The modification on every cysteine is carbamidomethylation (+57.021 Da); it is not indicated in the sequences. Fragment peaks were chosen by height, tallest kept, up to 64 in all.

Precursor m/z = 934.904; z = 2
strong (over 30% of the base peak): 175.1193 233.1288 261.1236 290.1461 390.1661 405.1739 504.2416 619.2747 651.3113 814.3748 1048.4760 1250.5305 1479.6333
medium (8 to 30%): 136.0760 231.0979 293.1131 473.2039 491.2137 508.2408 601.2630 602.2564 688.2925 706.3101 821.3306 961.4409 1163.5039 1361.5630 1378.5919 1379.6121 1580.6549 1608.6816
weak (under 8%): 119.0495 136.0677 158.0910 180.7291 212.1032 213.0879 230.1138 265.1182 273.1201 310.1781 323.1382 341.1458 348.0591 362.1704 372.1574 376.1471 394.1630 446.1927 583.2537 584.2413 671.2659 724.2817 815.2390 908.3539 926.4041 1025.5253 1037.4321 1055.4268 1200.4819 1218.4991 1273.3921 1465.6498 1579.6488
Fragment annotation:
- imm Y, 136.0760
- y1-NH3, 158.0910
- y1, 175.1193
- int. TQ-H2O, 212.1032
- int. ET-H2O, 213.0879
- int. TQ, 230.1138
- int. ET, 231.0979
- a2, 233.1288
- b2, 261.1236
- int. YE-CO, 265.1182
- y2-NH3, 273.1201
- y2, 290.1461
- int. YE, 293.1131
- a3, 362.1704
- b3-H2O, 372.1574
- b3, 390.1661
- int. YET, 394.1630
- y3, 405.1739
- b4-H2O, 473.2039
- b4, 491.2137
- y4, 504.2416
- b5-H2O, 601.2630
- b5, 619.2747
- y5, 651.3113
- b6-H2O, 688.2925
- b6, 706.3101
- y6, 814.3748
- b7, 821.3306
- b8, 908.3539
- y7, 961.4409
- b9-H2O, 1037.4321
- y8, 1048.4760
- b9, 1055.4268
- y9, 1163.5039
- b10-H2O, 1200.4819
- b10, 1218.4991
- y10, 1250.5305
- y11-NH3, 1361.5630
- y11, 1378.5919
- y12, 1479.6333
- b13, 1579.6488
- y13, 1608.6816
Peptide: PYETQSDSFYFVDDR (very high, 99%)
Chemical formula: C84H113N19O30
Monoisotopic mass: 1867.7901 Da
Share of listed intensity explained: 92%
Source protein: Protein unc-119 homolog A (UNC119, Q13432)
Observed mass: 1867.793 Da
Residues the ladder does not order: P1-Y2

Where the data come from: Species sampled: Homo sapiens. Peptide fragmentation: HCD.